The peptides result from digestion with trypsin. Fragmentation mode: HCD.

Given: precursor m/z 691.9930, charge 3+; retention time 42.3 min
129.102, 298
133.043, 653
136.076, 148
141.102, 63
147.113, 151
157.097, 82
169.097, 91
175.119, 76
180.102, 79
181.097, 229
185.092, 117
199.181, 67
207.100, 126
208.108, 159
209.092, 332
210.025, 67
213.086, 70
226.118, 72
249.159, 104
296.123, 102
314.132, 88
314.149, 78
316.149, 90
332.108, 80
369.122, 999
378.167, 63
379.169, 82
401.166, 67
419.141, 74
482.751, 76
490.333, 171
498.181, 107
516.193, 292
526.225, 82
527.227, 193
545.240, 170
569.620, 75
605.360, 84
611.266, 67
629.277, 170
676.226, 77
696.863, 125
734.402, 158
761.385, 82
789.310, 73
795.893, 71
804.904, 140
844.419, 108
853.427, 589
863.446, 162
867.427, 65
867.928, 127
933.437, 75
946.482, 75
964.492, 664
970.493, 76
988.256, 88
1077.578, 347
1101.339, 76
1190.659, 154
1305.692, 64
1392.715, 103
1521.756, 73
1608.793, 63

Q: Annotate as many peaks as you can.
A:
  147.11 y1
  490.33 y4
  605.36 y5
  734.40 y6
  863.45 y7
  964.49 y8
  482.75 y8^2
  1077.58 y9
  1190.66 y10
  1305.69 y11
  1392.72 y12
  696.86 y12^2
  1521.76 y13
  761.39 y13^2
  1608.79 y14
  804.90 y14^2
  853.43 y15^2
  933.44 y16^2
  209.09 b2
  369.12 b3
  129.10 y1-H2O
  946.48 y8-H2O
  795.89 y14-H2O^2
  844.42 y15-H2O^2
  181.10 a2
  157.10 int(PS-CO)
  185.09 int(PS)
  296.12 int(PSE-H2O)
  314.13 int(PSE)
  316.15 int(SDI)
  332.11 int(ESD)
  401.17 int(PSES)
  419.14 int(SESD)
  516.19 int(PSESD)
  629.28 int(PSESDI)
  133.04 immonium C(cam)

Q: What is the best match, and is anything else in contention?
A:
#1 (pyro)-QPC(cam)PSESDIITEEDKSKK, very strong

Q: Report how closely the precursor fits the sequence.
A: With a calculated m/z of 691.9930, the error comes to 0.0 ppm.

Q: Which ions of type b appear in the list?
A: b2 and b3.